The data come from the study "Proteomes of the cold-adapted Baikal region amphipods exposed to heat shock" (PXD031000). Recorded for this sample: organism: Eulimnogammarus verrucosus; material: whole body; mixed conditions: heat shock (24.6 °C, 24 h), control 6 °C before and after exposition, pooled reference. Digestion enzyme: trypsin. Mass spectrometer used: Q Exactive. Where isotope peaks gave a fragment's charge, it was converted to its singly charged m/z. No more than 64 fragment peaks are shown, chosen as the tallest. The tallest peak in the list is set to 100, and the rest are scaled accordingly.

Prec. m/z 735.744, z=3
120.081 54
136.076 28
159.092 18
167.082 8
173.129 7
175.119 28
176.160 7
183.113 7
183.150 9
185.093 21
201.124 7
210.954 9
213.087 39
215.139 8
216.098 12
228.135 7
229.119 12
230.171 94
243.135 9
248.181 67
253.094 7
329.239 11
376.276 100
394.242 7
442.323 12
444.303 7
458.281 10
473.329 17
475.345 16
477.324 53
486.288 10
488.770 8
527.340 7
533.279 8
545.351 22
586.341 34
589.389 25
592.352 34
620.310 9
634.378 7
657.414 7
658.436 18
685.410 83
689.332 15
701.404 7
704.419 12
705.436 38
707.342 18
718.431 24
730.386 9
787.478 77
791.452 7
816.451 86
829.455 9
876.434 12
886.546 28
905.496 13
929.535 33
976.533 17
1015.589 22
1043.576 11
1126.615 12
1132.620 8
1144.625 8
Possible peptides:
1. (tmt)-VEQVMINTADAVLDTK(tmt): 99%
Chemical formula: C90[13C]8H167N21[15N]2O31S
Calculated mass: 2204.2128 Da
Intensity explained: 53%
Backbone bonds with an ion: 12 of 15
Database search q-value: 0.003
Measured neutral mass: 2204.210 Da
Stretches of unproven order: A9-V12
Peak annotations: internal LD-CO (201.12) | internal NT (216.10) | internal QV (228.14) | internal LD (229.12) | intact tag (230.17) | b1 (329.24) | y1 (376.28) | y5-NH3 2+ (394.24) | b2 (458.28) | y2 (477.32) | b3 (586.34) | y3 (592.35) | a4 (657.41) | b4 (685.41) | y4 (705.44) | y5-NH3 (787.48) | b5 (816.45) | b6 (929.54) | a7 (1015.59) | b7 (1043.58) | b8-H2O (1126.62) | b8 (1144.63)